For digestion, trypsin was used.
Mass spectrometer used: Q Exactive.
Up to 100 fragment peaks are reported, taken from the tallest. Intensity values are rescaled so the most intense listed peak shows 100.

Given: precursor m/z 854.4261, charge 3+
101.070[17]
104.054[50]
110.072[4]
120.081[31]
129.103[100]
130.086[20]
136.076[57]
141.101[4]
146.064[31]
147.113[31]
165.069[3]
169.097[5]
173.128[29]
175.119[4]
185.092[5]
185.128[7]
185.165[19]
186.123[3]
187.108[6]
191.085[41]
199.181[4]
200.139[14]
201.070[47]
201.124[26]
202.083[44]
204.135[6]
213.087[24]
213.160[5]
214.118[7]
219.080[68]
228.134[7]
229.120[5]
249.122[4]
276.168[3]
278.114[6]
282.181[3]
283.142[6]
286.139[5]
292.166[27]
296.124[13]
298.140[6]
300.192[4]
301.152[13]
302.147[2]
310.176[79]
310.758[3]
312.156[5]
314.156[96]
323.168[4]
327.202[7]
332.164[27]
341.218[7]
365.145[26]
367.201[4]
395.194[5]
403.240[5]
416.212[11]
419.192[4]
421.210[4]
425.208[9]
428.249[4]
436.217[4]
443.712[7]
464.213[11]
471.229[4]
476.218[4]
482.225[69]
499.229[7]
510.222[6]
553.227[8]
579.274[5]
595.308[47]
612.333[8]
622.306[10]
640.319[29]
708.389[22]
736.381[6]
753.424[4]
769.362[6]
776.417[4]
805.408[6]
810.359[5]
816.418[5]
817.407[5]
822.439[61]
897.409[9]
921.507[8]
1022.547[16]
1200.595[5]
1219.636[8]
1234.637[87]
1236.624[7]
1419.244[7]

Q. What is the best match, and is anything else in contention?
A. MSIVSNYKFEQPDTVNLIGDYK 99%

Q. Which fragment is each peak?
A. y(1) 147.113 | y(2) 310.176 | y(3) 425.208 | y(4) 482.225 | y(5) 595.308 | y(6) 708.389 | y(7) 822.439 | y(8) 921.507 | y(9) 1022.547 | y(11) 1234.637 | b(2) 219.080 | b(3) 332.164 | y(1)-H2O 129.103 | y(1)-NH3 130.086 | y(2)-H2O 292.166 | y(4)-H2O 464.213 | y(7)-NH3 805.408 | b(2)-H2O 201.070 | b(3)-H2O 314.156 | a(2) 191.085 | int(VS-H2O) 169.097 | int(SI-CO) 173.128 | int(PD-CO) 185.092 | int(IV-CO) 185.165 | int(VN-CO) 186.123 | int(VS) 187.108 | int(NL-CO) 200.139 | int(SI) 201.124 | int(SN) 202.083 | int(PD) 213.087 | int(IV) 213.160 | int(VN) 214.118 | int(NL) 228.134 | int(KF) 276.168 | int(NY) 278.114 | int(SIV-H2O) 282.181 | int(VSN-H2O) 283.142 | int(IGD) 286.139 | int(SIV) 300.192 | int(VSN) 301.152 | int(VNL) 327.202 | int(NLI) 341.218 | int(SNY) 365.145 | int(TVNL) 428.249 | immonium Q 101.070 | immonium M 104.054 | immonium F 120.081 | immonium Y 136.076

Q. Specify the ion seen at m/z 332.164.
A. m/z 332.164 represents b(3), namely the first 3 residues (MSI), charge 1+.